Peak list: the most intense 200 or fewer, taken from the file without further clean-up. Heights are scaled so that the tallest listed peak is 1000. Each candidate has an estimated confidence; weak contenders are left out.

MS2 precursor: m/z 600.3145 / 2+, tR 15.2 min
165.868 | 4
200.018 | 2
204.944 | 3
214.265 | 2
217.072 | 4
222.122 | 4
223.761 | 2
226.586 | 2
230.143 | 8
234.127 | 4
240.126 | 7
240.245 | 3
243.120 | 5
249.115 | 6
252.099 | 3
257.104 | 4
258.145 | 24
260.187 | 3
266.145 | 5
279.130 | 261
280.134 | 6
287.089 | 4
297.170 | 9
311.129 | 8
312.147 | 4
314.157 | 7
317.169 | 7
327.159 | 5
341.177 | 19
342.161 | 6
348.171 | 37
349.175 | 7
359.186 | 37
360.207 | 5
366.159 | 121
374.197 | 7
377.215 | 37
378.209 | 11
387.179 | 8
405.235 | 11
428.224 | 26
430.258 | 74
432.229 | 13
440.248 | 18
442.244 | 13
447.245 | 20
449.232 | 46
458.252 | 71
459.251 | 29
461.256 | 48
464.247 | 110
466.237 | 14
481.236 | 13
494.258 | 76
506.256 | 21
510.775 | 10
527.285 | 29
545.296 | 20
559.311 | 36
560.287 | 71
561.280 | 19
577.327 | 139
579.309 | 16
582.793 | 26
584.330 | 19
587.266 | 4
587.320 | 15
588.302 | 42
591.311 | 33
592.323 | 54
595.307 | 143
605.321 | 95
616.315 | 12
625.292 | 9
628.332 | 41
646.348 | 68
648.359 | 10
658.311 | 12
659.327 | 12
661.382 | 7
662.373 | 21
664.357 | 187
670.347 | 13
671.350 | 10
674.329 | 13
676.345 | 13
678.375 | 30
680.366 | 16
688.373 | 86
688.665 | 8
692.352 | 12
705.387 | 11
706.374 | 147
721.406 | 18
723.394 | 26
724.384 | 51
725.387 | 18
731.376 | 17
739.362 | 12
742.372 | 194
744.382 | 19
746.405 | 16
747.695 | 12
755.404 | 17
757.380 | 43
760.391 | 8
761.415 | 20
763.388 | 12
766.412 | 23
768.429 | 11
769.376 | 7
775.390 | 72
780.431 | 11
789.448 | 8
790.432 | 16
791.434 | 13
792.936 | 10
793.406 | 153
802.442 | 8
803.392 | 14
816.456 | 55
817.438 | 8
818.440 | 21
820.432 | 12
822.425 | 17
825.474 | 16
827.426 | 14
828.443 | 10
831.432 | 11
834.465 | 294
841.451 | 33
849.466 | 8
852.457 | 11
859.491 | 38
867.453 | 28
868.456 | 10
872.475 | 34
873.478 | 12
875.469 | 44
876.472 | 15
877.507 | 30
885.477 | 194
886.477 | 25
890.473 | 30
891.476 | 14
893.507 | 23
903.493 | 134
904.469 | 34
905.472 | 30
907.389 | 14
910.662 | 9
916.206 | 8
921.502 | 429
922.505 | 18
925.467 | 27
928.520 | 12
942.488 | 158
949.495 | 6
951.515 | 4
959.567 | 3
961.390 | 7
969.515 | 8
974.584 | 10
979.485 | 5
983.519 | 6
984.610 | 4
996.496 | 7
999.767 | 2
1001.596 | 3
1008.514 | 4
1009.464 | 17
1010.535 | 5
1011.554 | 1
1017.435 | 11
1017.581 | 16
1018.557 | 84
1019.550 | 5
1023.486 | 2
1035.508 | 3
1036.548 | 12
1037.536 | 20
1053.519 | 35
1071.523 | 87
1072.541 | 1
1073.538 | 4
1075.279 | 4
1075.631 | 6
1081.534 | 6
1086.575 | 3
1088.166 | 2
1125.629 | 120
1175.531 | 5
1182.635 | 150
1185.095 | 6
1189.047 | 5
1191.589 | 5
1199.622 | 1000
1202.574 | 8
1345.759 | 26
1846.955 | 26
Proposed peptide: KETVFTKSPY 99%
Modified residues: none
Elemental formula: C56H86N12O17
Calculated mass: 1198.6234 Da
Explained intensity: 61%
Bonds covered: 9 of 9
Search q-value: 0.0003
Protein match: Small ribosomal subunit protein uS5 (RPS2, P15880)
Position in protein: 257-266
Protein's organism: Homo sapiens
Peak annotations: 279.130 -> y_2 | 366.159 -> y_3 | 494.258 -> y_4 | 595.307 -> y_5 | 742.372 -> y_6 | 841.451 -> y_7 | 942.488 -> y_8 | 1071.523 -> y_9 | 258.145 -> b_2 | 359.186 -> b_3 | 458.252 -> b_4 | 605.321 -> b_5 | 706.374 -> b_6 | 834.465 -> b_7 | 921.502 -> b_8 | 461.256 -> b_8++ | 1018.557 -> b_9 | 724.384 -> y_6-H2O | 925.467 -> y_8-NH3 | 1053.519 -> y_9-H2O | 240.126 -> b_2-H2O | 341.177 -> b_3-H2O | 342.161 -> b_3-NH3 | 440.248 -> b_4-H2O | 587.320 -> b_5-H2O | 588.302 -> b_5-NH3 | 688.373 -> b_6-H2O | 816.456 -> b_7-H2O | 817.438 -> b_7-NH3 | 903.493 -> b_8-H2O | 904.469 -> b_8-NH3 | 230.143 -> a_2 | 430.258 -> a_4 | 577.327 -> a_5 | 678.375 -> a_6 | 893.507 -> a_8 | 591.311 -> precursor-H2O++ | 1199.622 -> precursor | 377.215 -> int. FTK | 449.232 -> int. TVFT | 464.247 -> int. FTKS | 280.134 -> y_2 13C | 459.251 -> b_4 13C | 725.387 -> y_6-H2O 13C | 905.472 -> b_8-NH3 13C | 922.505 -> b_8 13C | 1019.550 -> b_9 13C | 1072.541 -> y_9 13C

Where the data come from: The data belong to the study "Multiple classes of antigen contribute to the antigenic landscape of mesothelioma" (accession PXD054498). The sample was prepared from Homo sapiens. Pleural effusion cells lysed; HLA class I complexes immunoprecipitated with W6/32 on Protein A resin, eluted with 10% acetic acid, filtered through a 5 kDa cutoff; Evosep One Whisper 20 SPD, timsTOF Pro 2 DDA with iRT peptides. Experimental condition: material: pleural effusion cells; clinical group: epithelioid malignant pleural mesothelioma; extract: HLA class I peptides (W6/32 immunoprecipitation). Protease digestion: not performed. Acquired on Bruker Daltonics timsTOF series.